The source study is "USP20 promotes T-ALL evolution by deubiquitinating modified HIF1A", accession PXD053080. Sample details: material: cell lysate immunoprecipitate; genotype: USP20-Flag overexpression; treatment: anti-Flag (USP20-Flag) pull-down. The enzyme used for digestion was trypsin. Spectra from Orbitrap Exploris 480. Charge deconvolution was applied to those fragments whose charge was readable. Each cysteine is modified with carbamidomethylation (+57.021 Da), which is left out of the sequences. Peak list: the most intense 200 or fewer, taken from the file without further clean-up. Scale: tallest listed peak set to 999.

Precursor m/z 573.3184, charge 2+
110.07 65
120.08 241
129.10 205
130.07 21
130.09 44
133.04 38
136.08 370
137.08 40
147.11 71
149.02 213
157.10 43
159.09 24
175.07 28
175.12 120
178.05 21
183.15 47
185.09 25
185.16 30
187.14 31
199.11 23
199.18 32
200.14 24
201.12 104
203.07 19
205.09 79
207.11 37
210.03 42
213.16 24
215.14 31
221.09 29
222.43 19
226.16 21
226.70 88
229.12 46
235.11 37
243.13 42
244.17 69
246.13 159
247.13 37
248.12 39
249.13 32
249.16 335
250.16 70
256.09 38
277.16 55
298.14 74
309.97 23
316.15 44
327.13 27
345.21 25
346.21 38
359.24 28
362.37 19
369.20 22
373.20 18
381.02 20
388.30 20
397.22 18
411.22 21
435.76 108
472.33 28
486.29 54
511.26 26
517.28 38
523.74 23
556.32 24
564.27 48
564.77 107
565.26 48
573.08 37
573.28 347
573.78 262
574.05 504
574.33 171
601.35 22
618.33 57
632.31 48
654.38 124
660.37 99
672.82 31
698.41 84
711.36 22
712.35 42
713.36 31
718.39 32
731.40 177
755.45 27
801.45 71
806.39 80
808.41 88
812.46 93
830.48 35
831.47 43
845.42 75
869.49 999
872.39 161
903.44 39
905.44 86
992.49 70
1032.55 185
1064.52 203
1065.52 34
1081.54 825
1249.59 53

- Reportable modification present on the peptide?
  Negative.

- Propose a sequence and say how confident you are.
  LYGGGPEIAIR (0.99)

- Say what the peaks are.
  - 136.08: Imm-Y
- 137.08: Imm-Y M+1
- 175.12: y1
- 249.16: a2
- 250.16: a2 M+1
- 277.16: b2
- 359.24: y3
- 411.22: internal PEIA
- 472.33: y4
- 698.41: y6
- 755.45: y7
- 812.46: y8
- 869.49: y9
- 1032.55: y10